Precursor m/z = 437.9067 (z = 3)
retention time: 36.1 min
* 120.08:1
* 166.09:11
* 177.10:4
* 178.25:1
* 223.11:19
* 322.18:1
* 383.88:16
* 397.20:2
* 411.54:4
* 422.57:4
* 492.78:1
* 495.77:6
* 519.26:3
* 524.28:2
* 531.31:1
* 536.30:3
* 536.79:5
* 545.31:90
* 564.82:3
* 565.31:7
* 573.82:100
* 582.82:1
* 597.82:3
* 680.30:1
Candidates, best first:
* KRFKVSDEVGF	90%
Mods: none | Chemical formula: C60H94N16O17 | Calculated mass: 1310.6983 Da | Precursor error: -0.0 ppm | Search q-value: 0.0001 | Observed mass: 1310.698 Da | Order taken from the database: K1-E8
Marked peaks: 166.09 is y1, 223.11 is y2, 322.18 is y3, 495.77 is b8++, 545.31 is b9++, 573.82 is b10++, 536.30 is b9-H2O++, 536.79 is b9-NH3++, 564.82 is b10-H2O++, 565.31 is b10-NH3++, 120.08 is imm F

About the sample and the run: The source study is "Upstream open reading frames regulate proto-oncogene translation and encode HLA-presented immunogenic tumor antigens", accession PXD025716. This sample is of Homo sapiens origin. Sample conditions: material: CD34-enriched hematopoietic progenitor cells from mobilized blood; clinical group: benign (no hematological malignancy); extract: HLA class I peptides (W6/32 immunoaffinity); method: nano-LC-MS/MS, Orbitrap Fusion Lumos, CID, positive. No protease digestion was performed before the peptides were measured. Fragmentation mode: CID.